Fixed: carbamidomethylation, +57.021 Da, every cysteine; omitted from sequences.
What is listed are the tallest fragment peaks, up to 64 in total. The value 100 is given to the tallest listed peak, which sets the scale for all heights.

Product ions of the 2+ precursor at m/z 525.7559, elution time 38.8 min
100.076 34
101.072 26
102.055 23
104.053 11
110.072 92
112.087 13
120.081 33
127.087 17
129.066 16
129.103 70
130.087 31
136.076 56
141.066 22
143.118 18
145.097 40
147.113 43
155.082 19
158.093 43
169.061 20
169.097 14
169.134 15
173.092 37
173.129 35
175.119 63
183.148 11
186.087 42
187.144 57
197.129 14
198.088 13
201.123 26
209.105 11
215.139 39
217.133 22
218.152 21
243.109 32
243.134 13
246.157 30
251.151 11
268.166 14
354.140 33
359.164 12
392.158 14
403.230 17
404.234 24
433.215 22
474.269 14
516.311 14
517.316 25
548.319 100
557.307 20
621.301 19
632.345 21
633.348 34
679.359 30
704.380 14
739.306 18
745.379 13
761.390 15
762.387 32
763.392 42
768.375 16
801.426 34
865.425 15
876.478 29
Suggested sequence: NAPFM[Oxidation]VEAR - secure
PTMs: oxidation on M5 | Elemental formula: C45H71N13O14S | Calculated mass: 1049.4964 Da | Error: +0.8 ppm | Explained intensity: 24% | Bonds covered: 6 of 8 | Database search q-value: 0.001 | Residues the ladder does not order: N1-A2, V6-E7
Ion assignments: 102.06 -> E immonium; 104.05 -> M immonium; 112.09 -> R-NH3 immonium; 120.08 -> F immonium; 158.09 -> a2; 169.06 -> b2-NH3; 175.12 -> y1; 186.09 -> b2; 246.16 -> y2; 433.22 -> y7++; 474.27 -> y4; 557.31 -> y5-CH4SO; 621.30 -> y5; 768.38 -> y6; 801.43 -> y7-CH4SO; 865.43 -> y7

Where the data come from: Digestion of the proteins employed trypsin. MS2 spectra: HCD, acquired on Q Exactive HF.